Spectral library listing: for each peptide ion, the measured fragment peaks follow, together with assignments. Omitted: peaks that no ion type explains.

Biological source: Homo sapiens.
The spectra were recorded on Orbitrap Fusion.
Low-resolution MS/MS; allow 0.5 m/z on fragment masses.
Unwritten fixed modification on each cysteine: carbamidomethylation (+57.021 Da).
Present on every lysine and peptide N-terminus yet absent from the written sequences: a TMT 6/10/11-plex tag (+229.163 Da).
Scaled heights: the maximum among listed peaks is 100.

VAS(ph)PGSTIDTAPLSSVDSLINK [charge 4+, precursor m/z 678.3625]
376.2(16) y1
469.2(6) b3-H3PO4
473.3(5) y2-NH3
490.2(72) y2
491.3(15) y2+i
586.3(14) y3-NH3
603.3(45) y3
604.3(15) y3+i
606.5(8) b11-H3PO4^2
623.4(6) b5-H3PO4
646.3(45) b11-H2O^2 or b4-H2O
701.4(100) y11^2
721.3(13) b5
737.4(12) y12^2
787.7(23) y13^2
790.3(7) b6-H2O
808.2(6) b6
844.9(59) y14^2
901.6(14) y15^2
909.4(7) b7
989.0(9) b18-H2O^2
Conf.: confident